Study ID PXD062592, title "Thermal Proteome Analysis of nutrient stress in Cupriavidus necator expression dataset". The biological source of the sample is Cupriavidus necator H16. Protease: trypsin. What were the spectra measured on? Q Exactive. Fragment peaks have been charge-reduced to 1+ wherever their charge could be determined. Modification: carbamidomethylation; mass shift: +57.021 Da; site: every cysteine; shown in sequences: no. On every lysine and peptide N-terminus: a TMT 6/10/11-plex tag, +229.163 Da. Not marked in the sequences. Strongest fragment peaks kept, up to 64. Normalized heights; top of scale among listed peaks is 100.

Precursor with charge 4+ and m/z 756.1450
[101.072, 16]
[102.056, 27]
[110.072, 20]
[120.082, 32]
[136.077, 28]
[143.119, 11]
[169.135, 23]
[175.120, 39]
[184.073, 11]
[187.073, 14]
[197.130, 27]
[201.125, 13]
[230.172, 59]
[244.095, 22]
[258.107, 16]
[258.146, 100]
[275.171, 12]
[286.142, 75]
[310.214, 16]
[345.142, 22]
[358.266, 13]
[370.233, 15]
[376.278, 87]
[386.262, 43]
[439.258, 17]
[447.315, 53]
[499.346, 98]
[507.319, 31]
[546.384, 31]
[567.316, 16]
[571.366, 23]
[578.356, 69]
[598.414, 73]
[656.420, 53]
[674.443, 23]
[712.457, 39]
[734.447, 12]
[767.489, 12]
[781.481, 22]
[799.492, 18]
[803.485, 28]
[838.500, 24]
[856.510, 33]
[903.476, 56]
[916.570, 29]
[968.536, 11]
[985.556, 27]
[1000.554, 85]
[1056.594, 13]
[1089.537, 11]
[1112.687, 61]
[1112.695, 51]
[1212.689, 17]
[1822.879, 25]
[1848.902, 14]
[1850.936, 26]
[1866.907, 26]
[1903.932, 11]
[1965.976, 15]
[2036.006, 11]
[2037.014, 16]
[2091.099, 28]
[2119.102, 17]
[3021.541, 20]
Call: GVLVNSGEAVGVIAAQSIGEPGTQLTMR with a calcium ion in place of two protons (+37.947 Da); the site is not settled
How sure: 40%
Neutral mass: 3020.551 Da
Ion assignments:
immonium Q 101.072
immonium E 102.056
y1 175.120
whole tag 230.172
int GEA 258.107
int SIG 258.146
int SGEA 345.142
a2 358.266
b2 386.262
b3 499.346
b4 598.414
b5 712.457
b6-H2O 781.481
b6 799.492
b7-H2O 838.500
b7 856.510
y8 903.476
b8-NH3 968.536
b8 985.556
b9 1056.594
b11 1212.689
y18-H2O 1848.902
y18 1866.907
y19 1965.976
y20 2037.014
a20 2091.099
b20 2119.102